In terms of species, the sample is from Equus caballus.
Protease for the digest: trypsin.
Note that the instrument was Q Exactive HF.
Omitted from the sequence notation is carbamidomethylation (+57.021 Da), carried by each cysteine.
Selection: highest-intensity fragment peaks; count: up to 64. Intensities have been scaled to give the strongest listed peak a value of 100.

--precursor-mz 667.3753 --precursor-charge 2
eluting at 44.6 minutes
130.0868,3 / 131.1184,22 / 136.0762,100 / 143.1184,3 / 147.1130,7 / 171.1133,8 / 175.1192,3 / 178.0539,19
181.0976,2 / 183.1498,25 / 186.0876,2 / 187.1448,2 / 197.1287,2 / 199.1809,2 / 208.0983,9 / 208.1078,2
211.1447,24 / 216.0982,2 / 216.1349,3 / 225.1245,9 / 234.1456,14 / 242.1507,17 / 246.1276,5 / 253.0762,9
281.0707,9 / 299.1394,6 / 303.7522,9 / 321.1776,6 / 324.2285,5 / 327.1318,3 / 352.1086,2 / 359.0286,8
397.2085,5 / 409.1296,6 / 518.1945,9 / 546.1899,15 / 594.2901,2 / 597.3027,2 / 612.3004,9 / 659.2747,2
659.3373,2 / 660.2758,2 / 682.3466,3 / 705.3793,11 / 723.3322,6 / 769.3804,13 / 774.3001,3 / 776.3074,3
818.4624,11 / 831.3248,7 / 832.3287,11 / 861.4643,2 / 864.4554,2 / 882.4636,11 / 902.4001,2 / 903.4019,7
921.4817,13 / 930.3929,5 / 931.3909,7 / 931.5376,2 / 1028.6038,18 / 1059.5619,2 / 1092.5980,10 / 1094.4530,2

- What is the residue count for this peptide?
  Number of residues: 12.

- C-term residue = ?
  Lysine [K].

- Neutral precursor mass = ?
  With 1.00728 as the proton mass, (m/z − 1.00728) × 2 = 1332.736 Da.

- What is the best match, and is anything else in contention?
  LQPLISTM[Oxidation]ISSK
Estimated confidence: 99%

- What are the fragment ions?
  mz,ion
130.0868,y1-NH3+
147.1130,y1+
216.1349,y2-H2O+
225.1245,b2-NH3+
234.1456,y2+
242.1507,b2+
321.1776,y3+
682.3466,y6+
705.3793,y7-CH4SO+
769.3804,y7+
818.4624,y8-CH4SO+
864.4554,y8-H2O+
882.4636,y8+
1028.6038,y10-CH4SO+
1092.5980,y10+

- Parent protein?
  Transcobalamin 1 (TCN1, A0A9L0T6I6), residues 43 to 54.

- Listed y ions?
  y1, y2, y3, y6, y7, y8 and y10.

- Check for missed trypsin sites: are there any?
  It has none.

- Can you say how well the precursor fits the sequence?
  Expected m/z 667.3734; deviation +2.8 ppm.